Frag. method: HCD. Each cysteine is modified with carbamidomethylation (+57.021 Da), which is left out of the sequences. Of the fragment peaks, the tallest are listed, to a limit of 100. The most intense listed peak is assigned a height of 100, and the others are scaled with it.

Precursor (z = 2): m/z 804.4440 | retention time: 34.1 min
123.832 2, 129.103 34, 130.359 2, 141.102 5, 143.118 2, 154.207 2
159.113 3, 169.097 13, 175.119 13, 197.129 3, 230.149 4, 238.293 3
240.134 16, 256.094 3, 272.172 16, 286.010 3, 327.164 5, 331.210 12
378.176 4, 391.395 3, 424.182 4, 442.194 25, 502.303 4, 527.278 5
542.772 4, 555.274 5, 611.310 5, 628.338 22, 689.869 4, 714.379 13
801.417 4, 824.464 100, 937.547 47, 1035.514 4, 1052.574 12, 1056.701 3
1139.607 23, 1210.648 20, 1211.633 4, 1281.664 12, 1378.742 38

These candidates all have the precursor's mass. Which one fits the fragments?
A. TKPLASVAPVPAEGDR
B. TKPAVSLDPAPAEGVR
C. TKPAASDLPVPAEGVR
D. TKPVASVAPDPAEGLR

C, sequence TKPAASDLPVPAEGVR. Ion matches (b and y): 5 for A, 8 for B, 11 for C and 5 for D.

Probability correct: 99%
Peak assignments: 141.10 = PA-CO internal, 169.10 = PA internal, 175.12 = y1, 197.13 = PV internal, 230.15 = b2, 240.13 = PAA internal, 327.16 = PAAS internal, 331.21 = y3, 442.19 = PAASD internal, 555.27 = PAASDL internal, 611.31 = y6-NH3, 628.34 = y6, 689.87 = y14²⁺, 824.46 = y8, 937.55 = y9, 1052.57 = y10, 1139.61 = y11, 1210.65 = y12, 1378.74 = y14